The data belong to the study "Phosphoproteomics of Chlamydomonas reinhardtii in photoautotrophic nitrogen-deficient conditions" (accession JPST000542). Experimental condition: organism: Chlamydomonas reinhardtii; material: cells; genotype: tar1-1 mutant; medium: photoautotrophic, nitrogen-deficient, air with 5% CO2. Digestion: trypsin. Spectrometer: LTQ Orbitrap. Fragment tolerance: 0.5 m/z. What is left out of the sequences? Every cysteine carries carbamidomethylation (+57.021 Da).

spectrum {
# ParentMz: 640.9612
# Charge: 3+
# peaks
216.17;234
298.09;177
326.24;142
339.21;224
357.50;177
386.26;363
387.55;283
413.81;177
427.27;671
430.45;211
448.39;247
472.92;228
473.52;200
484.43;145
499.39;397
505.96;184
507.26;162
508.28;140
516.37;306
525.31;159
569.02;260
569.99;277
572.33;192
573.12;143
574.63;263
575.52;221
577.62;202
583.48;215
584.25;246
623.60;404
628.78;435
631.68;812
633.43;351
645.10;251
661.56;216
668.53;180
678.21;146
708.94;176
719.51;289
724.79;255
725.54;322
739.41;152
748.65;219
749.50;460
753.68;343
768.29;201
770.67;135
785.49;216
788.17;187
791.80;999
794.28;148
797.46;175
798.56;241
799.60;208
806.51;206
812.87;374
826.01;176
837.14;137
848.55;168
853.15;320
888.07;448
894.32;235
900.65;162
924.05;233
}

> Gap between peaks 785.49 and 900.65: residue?
Gap of 115.16 observed, consistent with residue mass 115.03 for aspartate (D).

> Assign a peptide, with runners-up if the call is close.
{"S[Phospho]AAADAAGAASPDALQSPAAK": "90%", "SAAADAAGAAS[Phospho]PDALQSPAAK": "5%"}

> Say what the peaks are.
386.26: y4 | 413.81: b11-98^2 | 499.39: y10^2 | 719.51: b17-98^2 | 724.79: b16^2 | 785.49: y8 | 806.51: y18^2 | 888.07: b20^2 | 900.65: y9

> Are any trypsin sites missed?
No.

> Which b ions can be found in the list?
b16 and b20.